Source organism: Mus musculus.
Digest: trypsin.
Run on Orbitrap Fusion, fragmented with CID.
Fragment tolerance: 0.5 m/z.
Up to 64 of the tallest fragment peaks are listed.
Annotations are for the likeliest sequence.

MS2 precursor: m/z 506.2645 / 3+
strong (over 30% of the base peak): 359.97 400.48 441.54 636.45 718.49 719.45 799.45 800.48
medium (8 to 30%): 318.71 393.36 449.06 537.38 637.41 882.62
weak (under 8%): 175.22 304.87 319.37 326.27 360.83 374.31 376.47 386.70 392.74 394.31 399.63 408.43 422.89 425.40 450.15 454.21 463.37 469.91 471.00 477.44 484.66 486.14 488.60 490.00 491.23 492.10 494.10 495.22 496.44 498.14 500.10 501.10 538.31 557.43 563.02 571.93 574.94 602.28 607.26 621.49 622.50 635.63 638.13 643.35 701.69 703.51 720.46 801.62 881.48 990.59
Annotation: y3 (393.36); y5 (621.49); y6 (718.49); y6(2+) (359.97); y7 (881.48); y7(2+) (441.54); b2 (537.38); b3(2+) (318.71); b4 (799.45); b4(2+) (400.48); b5(2+) (449.06); b3 or b8(2+) (636.45); y3 13C (394.31); b2 13C (538.31)
Likeliest peptide: [+229.1629]-C[+57.0215]FVYPLDFAR
P(correct): 99%
Lower-ranked matches: none
Molecular formula: C69[13C]4H106N15[15N]O17S | Precursor mass error: -2.0 ppm | Explained intensity: 64% | Bond coverage: 5 of 9 | Observed mass: 1515.772 Da